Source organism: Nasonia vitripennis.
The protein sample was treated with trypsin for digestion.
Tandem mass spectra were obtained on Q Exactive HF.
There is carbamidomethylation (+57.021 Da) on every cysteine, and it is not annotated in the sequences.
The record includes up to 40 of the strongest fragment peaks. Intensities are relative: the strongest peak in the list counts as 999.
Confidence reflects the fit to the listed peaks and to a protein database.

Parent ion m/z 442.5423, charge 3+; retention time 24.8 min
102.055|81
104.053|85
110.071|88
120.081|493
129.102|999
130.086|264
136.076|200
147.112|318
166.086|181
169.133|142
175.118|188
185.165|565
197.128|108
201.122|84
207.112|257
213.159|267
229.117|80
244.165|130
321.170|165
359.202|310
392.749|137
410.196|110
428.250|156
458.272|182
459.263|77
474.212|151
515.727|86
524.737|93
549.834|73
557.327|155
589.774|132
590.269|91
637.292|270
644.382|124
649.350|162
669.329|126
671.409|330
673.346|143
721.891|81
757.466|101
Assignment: FMRPHYDTMK [99%]
Modified residues: none | Theoretical neutral mass: 1324.6056 Da | Precursor error: -0.4 ppm | Intensity explained: 39% | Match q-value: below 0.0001 | Order taken from the database: M2-H5, Y6-D7
Assignments: 147.112: y1+, 589.774: y9++, 669.329: b5+, 474.212: b7++, 524.737: b8++, 129.102: y1-H2O+, 130.086: y1-NH3+, 515.727: b8-H2O++, 104.053: imm M, 110.071: imm H, 120.081: imm F, 136.076: imm Y